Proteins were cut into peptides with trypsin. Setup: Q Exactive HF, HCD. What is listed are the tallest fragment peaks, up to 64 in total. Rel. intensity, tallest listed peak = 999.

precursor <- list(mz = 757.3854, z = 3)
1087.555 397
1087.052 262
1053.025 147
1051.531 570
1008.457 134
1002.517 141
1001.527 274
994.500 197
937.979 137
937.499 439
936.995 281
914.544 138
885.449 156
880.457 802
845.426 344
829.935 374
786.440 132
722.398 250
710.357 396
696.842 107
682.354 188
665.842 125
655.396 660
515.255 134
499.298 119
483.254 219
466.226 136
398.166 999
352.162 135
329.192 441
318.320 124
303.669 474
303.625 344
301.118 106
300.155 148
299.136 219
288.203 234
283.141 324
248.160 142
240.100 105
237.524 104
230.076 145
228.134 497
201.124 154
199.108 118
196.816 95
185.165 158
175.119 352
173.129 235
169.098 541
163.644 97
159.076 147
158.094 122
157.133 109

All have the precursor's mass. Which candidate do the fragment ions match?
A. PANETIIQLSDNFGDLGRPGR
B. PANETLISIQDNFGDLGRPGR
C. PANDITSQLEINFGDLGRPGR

C, namely PANDITSQLEINFGDLGRPGR. Matching b and y ions: 8 for A, 8 for B and 14 for C.

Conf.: 99%
Interpreted peaks:
ion	m/z
y(1)	175.119
y(3)	329.192
y(6)	655.396
y(12)++	665.842
y(13)++	722.398
y(15)++	829.935
y(16)++	880.457
y(17)++	936.995
y(18)++	994.500
y(19)++	1051.531
y(20)++	1087.052
b(2)	169.098
b(3)	283.141
b(4)	398.166
y(1)-NH3	158.094
int. IN	228.134
int. ND	230.076
y(17)++ M+1	937.499
y(20)++ M+1	1087.555